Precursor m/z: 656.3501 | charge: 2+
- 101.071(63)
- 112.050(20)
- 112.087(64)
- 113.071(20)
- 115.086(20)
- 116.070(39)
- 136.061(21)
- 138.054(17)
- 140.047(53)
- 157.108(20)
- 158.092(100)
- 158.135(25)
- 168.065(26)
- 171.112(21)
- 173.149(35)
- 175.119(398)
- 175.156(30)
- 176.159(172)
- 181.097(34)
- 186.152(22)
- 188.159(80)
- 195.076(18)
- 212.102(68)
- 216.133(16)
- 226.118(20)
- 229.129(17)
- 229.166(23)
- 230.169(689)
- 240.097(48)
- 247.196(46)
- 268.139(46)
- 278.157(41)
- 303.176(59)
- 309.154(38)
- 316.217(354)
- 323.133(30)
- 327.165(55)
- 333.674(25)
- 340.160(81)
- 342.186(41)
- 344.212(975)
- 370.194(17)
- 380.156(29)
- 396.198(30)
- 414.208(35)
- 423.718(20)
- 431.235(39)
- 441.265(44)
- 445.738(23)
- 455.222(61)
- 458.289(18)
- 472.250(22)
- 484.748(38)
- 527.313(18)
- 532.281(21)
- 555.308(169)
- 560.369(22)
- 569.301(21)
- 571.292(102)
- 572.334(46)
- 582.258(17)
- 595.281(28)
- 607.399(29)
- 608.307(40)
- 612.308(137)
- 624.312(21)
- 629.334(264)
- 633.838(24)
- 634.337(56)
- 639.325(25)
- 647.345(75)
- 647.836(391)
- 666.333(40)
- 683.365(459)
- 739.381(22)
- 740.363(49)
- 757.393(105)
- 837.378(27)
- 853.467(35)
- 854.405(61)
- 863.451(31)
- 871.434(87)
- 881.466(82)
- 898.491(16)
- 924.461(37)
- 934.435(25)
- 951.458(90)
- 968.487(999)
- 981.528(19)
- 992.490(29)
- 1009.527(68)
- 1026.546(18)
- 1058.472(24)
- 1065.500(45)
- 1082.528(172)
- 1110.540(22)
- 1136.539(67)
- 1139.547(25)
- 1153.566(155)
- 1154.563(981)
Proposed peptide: [TMT6plex]-NPNQPTQQR
ID confidence: almost certain, 99%
Molecular formula: C51[13C]4H91N18[15N]O18; Calculated monoisotopic mass: 1310.6894 Da; Explained intensity: 67%; From protein: RNA helicase (NEMVEDRAFT_v1g235676, A7SM49); Observed mass: 1310.686 Da
Fragment annotation:
  175.12 y1
  303.18 y2
  431.24 y3
  532.28 y4
  629.33 y5
  757.39 y6
  871.43 y7
  968.49 y8
  484.75 y8^2
  344.21 b1
  441.27 b2
  555.31 b3
  683.37 b4
  881.47 b6
  1009.53 b7
  157.11 y1-H2O
  158.09 y1-NH3
  414.21 y3-NH3
  612.31 y5-NH3
  739.38 y6-H2O
  740.36 y6-NH3
  370.19 y6-H2O^2
  854.41 y7-NH3
  951.46 y8-NH3
  666.33 b4-NH3
  863.45 b6-H2O
  992.49 b7-NH3
  316.22 a1
  527.31 a3
  853.47 a6
  981.53 a7
  647.35 prec-H2O^2
  647.84 prec-NH3^2
  212.10 internal PN
  226.12 internal QP
  309.15 internal QPT-H2O
  327.17 internal QPT
  340.16 internal PNQ
  455.22 internal QPTQ
  101.07 immonium Q
  112.09 immonium R-NH3
  230.17 intact tag

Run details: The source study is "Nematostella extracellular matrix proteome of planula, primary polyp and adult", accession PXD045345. Derived from Nematostella vectensis. The sample: material: decellularized mesoglea (extracellular matrix). Protease: trypsin. Instrument | Q Exactive.